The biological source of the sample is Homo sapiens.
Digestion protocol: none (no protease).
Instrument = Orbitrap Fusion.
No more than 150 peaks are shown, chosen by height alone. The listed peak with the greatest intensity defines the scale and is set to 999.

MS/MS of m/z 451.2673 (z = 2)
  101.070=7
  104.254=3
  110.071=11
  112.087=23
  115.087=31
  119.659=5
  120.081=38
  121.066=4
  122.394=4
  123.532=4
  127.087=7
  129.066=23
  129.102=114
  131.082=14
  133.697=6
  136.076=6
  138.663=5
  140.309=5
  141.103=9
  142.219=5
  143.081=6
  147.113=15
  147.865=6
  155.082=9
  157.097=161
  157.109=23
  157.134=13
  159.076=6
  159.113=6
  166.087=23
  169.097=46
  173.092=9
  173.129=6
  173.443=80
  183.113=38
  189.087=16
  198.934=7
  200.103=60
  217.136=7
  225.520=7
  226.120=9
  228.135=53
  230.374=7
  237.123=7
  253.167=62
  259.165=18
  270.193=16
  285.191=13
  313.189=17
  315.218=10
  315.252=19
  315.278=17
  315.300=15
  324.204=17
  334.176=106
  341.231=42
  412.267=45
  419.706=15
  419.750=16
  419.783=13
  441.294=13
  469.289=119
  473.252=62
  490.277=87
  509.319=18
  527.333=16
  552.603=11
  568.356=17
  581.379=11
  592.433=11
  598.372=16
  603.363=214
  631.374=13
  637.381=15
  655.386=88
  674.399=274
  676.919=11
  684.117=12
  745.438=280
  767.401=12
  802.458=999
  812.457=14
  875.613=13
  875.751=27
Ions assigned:
y_1 166.087
y_2 237.123
y_3 334.176
y_4 490.277
y_5 603.363
y_6 674.399
y_7 745.438
y_8 802.458
b_2 157.097
b_3 228.135
b_6 568.356
y_4-NH3 473.252
b_7-H2O^2 324.204
a_2 129.102
internal-GA-CO 101.070
internal-AA-CO 115.087
internal-GA 129.066
internal-PA-CO 141.103
internal-AA 143.081
internal-PA 169.097
internal-GAA 200.103
internal-LR 270.193
internal-GAAL 313.189
internal-ALR 341.231
internal-AALR 412.267
Imm-R-NH3 112.087
Imm-F 120.081
Best match: VGAALRPAF
P(correct): 0.99
Other candidates: nothing close
Chemical formula: C42H68N12O10 | Precursor error: +2.1 ppm | Backbone bonds with an ion: 8 of 8 | Observed mass: 900.520 Da | Stretches of unproven order: none